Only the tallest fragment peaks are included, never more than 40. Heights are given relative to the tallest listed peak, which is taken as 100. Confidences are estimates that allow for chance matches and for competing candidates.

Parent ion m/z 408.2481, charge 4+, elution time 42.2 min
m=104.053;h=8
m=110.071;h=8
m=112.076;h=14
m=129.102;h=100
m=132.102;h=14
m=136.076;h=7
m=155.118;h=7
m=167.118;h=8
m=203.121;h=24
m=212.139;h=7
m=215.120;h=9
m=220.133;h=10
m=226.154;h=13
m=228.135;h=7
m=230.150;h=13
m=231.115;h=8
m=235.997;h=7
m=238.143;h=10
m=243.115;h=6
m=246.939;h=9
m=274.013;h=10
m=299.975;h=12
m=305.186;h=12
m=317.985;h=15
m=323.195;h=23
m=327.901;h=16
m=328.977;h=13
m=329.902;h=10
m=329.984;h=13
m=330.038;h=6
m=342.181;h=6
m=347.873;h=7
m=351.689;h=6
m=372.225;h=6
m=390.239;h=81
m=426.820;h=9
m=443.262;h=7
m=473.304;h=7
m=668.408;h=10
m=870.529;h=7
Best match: KMVATTKPKATAKAAL
Chance of being right: 90%
PTMs: none
Calculated mass: 1628.9647 Da
Precursor error: -0.9 ppm
Explained intensity: 12%
Backbone bonds with an ion: 4 of 15
Protein's organism: Homo sapiens
Precursor neutral mass: 1628.963 Da
Residues the ladder does not order: K1-K7, P8-K9, A10-T11, A12-A15
Assignments:
132.102 y1
473.304 y5
323.195 y7^2
870.529 y9
243.115 b2-NH3
342.181 b3-NH3
104.053 imm M

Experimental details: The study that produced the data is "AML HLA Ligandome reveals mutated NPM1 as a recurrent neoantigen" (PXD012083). The biological source of the sample is Homo sapiens. Experimental condition: material: peripheral blood mononuclear cells; clinical group: acute myeloid leukemia; extract: HLA-bound peptides (immunoprecipitation). Keep in mind that nobody digested this sample with a protease before measuring it. MS2 fragmentation method: HCD.